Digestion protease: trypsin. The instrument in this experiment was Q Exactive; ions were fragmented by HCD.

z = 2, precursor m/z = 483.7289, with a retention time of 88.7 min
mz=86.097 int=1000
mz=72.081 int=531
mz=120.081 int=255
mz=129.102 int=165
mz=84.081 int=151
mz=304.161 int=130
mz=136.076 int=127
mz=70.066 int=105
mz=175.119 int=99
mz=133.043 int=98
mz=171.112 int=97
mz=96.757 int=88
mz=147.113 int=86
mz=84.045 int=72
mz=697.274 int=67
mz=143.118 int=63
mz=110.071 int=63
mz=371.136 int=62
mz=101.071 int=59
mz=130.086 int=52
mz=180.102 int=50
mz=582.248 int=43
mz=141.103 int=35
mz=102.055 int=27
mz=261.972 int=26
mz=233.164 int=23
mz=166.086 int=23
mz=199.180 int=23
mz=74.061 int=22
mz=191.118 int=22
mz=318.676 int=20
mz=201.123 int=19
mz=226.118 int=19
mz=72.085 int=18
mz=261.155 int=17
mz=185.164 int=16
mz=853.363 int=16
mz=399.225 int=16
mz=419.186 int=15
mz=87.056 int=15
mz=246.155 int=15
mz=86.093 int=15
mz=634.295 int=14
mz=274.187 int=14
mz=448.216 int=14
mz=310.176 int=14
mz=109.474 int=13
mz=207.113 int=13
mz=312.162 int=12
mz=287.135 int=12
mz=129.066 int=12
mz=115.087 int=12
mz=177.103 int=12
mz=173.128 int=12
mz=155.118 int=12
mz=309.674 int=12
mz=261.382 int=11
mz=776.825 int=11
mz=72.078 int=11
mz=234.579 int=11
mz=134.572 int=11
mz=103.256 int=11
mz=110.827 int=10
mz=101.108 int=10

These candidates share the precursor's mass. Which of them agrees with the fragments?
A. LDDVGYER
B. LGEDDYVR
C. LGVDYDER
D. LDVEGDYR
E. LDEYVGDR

The answer is C. The matched b and y ions number 4 for A, 4 for B, 7 for C, 2 for D and 2 for E.

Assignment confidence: 99%
Fragment assignments: 86.097 [imm(L/I)] | 72.081 [imm(V)] | 304.161 [y2+] | 136.076 [imm(Y)] | 175.119 [y1+] | 171.112 [b2+] | 84.045 [imm(E-H2O)] | 697.274 [y5+] | 143.118 [a2+] | 582.248 [y4+] | 102.055 [imm(E)] | 853.363 [y7+] | 419.186 [y3+] | 287.135 [y2-NH3+]